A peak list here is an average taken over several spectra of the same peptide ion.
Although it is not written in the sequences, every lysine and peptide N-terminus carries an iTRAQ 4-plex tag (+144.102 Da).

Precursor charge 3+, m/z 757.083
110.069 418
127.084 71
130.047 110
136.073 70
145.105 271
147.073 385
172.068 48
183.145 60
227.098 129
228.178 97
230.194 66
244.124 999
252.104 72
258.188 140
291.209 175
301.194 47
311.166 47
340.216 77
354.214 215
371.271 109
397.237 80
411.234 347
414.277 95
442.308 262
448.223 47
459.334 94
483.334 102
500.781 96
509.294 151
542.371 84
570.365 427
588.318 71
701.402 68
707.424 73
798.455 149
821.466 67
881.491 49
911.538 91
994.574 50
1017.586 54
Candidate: ILAQHNLT(ph)PIKWELPQ
Confidence: high
Chemical formula: C97[13C]6H166N25[15N]2O28P | Theoretical neutral mass: 2268.2275 Da | Explained intensity: 80% | Cleavages seen: 8 of 15 | Order not fixed by the main ion series: L7-L14
Annotation:
147.073 y1
244.124 y2
258.188 b1
371.271 b2
442.308 b3
570.365 b4
707.424 b5
354.214 b5++
821.466 b6
411.234 b6++
130.047 y1-NH3
227.098 y2-NH3
1017.586 b8-H3PO4
509.294 b8-H3PO4++
230.194 a1
542.371 a4
252.104 internal-HN
483.334 internal-PIK
588.318 internal-KWE
701.402 internal-IKWE
798.455 internal-PIKWE
911.538 internal-PIKWEL
110.069 imm H
145.105 cleaved tag

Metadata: Sampled organism(s): Plasmodium falciparum. MS/MS fragmentation: HCD.